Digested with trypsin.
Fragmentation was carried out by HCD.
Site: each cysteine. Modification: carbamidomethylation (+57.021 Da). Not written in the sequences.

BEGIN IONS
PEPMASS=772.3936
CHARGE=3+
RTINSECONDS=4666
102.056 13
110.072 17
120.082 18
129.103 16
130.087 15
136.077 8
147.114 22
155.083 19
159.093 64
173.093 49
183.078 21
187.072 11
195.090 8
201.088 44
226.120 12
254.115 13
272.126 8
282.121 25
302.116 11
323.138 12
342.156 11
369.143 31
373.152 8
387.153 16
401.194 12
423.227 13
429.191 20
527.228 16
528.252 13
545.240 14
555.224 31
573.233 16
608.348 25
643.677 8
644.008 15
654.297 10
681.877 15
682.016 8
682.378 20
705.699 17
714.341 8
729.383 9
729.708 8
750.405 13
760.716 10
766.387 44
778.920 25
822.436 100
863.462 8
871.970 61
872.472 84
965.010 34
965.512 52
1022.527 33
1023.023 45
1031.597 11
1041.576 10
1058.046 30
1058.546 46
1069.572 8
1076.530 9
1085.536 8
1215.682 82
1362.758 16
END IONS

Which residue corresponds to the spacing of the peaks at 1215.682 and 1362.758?
A gap of 147.076 fits phenylalanine (F), residue mass 147.068.

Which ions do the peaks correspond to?
147.114 y1 +K
423.227 y3 +FE
1031.597 y8
1215.682 y10 +PS
608.348 y10^2+
1362.758 y11 +F
681.877 y11^2+
750.405 y12^2+ +H
778.920 y13^2+ +G
822.436 y14^2+ +S
871.970 y15^2+ +V
965.010 y16^2+ +W
1022.527 y17^2+ +D
682.016 y17^3+
1058.046 y18^2+ +A
705.699 y18^3+
201.088 b2 +EA
272.126 b3 +A
387.153 b4 +D
573.233 b5 +W
129.103 y1-H2O
130.087 y1-NH3
863.462 y15-NH3^2+
183.078 b2-H2O
254.115 b3-H2O
369.143 b4-H2O
555.224 b5-H2O
654.297 b6-H2O
102.056 a1
173.093 a2
545.240 a5
766.387 prec-H2O^3+
187.072 internal AD
195.090 internal GH
282.121 internal SGH
302.116 internal DW
342.156 internal GHF
373.152 internal ADW
429.191 internal SGHF
110.072 H immonium
120.082 F immonium
159.093 W immonium
682.378 y11^2+ isotope
872.472 y15^2+ isotope
965.512 y16^2+ isotope
1023.023 y17^2+ isotope
1058.546 y18^2+ isotope

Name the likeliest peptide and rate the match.
EAADWVSGHFPSPIRLEFEK 0.99